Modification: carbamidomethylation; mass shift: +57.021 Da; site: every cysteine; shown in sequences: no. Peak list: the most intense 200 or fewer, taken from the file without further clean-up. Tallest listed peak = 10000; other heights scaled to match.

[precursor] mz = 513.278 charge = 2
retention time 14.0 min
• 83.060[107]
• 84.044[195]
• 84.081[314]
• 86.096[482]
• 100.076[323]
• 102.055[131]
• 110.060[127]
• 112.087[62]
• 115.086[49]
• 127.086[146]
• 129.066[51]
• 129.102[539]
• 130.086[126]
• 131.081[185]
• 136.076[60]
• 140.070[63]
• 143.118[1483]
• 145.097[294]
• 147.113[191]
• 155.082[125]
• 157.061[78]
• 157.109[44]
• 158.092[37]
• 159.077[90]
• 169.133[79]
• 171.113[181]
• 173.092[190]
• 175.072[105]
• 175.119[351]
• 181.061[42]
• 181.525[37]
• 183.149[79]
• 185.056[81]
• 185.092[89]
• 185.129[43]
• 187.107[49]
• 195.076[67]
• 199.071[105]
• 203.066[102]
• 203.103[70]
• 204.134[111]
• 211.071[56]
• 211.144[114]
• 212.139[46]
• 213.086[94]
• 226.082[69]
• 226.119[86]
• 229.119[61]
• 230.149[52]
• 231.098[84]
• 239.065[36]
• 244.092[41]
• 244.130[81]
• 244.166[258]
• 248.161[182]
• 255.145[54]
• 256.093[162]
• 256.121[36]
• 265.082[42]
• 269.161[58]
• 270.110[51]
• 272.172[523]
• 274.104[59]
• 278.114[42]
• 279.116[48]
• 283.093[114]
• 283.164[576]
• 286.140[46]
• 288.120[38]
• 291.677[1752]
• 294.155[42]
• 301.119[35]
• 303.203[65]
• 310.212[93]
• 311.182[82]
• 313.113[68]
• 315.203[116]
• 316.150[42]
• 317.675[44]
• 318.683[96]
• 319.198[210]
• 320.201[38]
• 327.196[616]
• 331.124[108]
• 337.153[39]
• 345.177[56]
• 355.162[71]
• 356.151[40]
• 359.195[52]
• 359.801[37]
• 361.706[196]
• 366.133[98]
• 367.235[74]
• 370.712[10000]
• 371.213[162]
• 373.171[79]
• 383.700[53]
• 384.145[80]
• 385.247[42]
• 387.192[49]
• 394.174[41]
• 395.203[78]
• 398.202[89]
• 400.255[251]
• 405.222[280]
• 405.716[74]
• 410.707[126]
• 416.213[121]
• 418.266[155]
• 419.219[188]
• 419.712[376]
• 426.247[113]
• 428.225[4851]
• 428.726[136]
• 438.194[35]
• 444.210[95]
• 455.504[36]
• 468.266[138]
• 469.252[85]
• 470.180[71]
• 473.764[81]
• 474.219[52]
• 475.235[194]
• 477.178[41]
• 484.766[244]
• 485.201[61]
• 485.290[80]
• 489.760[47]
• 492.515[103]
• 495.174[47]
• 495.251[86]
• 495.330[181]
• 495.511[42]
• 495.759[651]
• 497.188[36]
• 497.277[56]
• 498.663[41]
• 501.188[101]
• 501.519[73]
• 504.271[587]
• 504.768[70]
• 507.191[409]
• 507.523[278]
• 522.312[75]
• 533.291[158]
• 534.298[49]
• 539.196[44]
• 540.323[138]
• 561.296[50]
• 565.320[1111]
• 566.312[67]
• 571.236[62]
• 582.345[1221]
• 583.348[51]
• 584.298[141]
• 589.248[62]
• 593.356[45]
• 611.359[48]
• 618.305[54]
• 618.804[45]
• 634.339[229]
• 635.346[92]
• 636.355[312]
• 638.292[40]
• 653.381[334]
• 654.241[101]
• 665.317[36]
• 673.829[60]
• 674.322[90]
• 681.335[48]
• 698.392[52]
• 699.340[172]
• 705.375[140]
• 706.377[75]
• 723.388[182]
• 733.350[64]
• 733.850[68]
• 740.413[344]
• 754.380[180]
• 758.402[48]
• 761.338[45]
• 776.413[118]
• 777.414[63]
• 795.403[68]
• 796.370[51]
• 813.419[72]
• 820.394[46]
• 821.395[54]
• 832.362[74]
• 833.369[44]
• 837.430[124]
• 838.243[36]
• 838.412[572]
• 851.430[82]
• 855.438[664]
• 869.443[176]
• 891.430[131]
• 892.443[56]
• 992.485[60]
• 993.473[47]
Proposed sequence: GLN[Deamidated]SAPGRPR - 99%
Mods: deamidation on N3
Calculated monoisotopic mass: 1024.5414 Da
Cleavages seen: 8 of 9
Source protein: peptidylprolyl isomerase (KIW84_075613, A0A9D4VVT5)
Position in protein: 199-208
Species: Pisum sativum
Measured neutral mass: 1024.541 Da
Residues whose order the peaks leave open: G7-R8
Fragment annotation: 86.096 (immonium L/I), 112.087 (immonium R-NH3), 127.086 (internal PG-CO), 131.081 (internal SA-CO), 143.118 (a(2)), 155.082 (internal PG), 157.109 (y(1)-H2O), 158.092 (y(1)-NH3), 159.077 (internal SA), 171.113 (b(2)), 175.072 (internal N[Deamidated]S-CO), 175.119 (y(1)), 185.056 (internal N[Deamidated]S-H2O), 203.066 (internal N[Deamidated]S), 226.119 (internal APG), 229.119 (internal LN[Deamidated]), 255.145 (y(2)-NH3), 256.093 (internal N[Deamidated]SA-H2O), 272.172 (y(2)), 274.104 (internal N[Deamidated]SA), 283.164 (y(5)-NH3^2), 286.140 (b(3)), 291.677 (y(5)^2), 311.182 (internal PGR), 316.150 (internal LN[Deamidated]S), 318.683 (y(6)-NH3^2), 327.196 (y(6)^2), 345.177 (a(4)), 355.162 (b(4)-H2O), 361.706 (y(7)-H2O^2), 370.712 (y(7)^2), 371.213 (y(7)^2 13C), 373.171 (b(4)), 416.213 (a(5)), 419.219 (y(8)-H2O^2), 419.712 (y(8)-NH3^2), 428.225 (y(8)^2), 428.726 (y(8)^2 13C), 444.210 (b(5)), 468.266 (y(4)-NH3), 484.766 (y(9)^2), 485.290 (y(4)), 504.271 (parent-H2O^2), 504.768 (parent-H2O^2 13C), 565.320 (y(5)-NH3), 582.345 (y(5)), 583.348 (y(5) 13C), 636.355 (y(6)-NH3), 653.381 (y(6)), 723.388 (y(7)-NH3), 740.413 (y(7)), 754.380 (b(8)), 837.430 (y(8)-H2O), 838.412 (y(8)-NH3), 851.430 (b(9)), 855.438 (y(8))

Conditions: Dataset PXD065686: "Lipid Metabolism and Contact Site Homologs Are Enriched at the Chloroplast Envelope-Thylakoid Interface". The sample under study is from Lathyrus oleraceus. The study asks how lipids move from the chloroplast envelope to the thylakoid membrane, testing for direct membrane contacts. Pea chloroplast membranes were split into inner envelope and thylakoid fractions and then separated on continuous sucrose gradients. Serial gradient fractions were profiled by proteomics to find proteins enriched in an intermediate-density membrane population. Sample details: material: chloroplast membrane fraction; extract: sucrose gradient membrane fraction, in-gel tryptic digest. Protease used: trypsin. Acquisition was done on Orbitrap Eclipse.